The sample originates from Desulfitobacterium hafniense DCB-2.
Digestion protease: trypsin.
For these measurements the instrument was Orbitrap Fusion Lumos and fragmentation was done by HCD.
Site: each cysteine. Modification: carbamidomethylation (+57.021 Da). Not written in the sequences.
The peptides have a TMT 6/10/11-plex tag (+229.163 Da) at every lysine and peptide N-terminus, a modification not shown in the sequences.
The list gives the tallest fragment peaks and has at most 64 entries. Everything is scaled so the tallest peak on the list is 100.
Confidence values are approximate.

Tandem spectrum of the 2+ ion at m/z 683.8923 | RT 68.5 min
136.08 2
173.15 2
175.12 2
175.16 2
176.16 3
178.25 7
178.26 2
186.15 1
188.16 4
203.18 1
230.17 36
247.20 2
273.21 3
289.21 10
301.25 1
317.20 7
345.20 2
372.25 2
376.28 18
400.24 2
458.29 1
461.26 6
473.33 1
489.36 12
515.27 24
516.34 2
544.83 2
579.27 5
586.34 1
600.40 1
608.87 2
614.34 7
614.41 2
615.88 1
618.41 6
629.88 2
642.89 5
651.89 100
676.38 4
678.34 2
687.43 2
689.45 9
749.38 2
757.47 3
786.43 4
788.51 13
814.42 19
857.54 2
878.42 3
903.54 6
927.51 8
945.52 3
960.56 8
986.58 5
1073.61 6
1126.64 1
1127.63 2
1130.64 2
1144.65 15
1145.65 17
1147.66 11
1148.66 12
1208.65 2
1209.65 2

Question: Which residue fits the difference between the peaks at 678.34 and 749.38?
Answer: Gap of 71.04 observed, consistent with residue mass 71.04 for alanine (A).

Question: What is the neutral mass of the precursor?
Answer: 1365.770 Da, from (m/z − 1.00728) × 2.

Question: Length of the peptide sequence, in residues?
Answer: Its length is 8 residues.

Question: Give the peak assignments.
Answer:
  376.28 y1+
  489.36 y2+
  618.41 y3+
  689.45 y4+
  788.51 y5+
  903.54 y6+
  317.20 b1+
  579.27 b3+
  678.34 b4+
  749.38 b5+
  878.42 b6+
  600.40 y3-H2O+
  986.58 y7-CH4SO+
  400.24 b2-CH4SO+
  515.27 b3-CH4SO+
  614.34 b4-CH4SO+
  814.42 b6-CH4SO+
  927.51 b7-CH4SO+
  289.21 a1+
  651.89 p-CH4SO++
  230.17 tag ion

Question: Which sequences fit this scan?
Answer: SM[+15.9949]DVAEIK [99%]

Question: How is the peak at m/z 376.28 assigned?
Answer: m/z 376.28 = y1+; the last residue (K), charge 1+.

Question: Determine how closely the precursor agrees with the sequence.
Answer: The theoretical m/z is 683.8863, which gives an error of +8.8 ppm.

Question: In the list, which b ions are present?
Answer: b1, b3, b4, b5 and b6.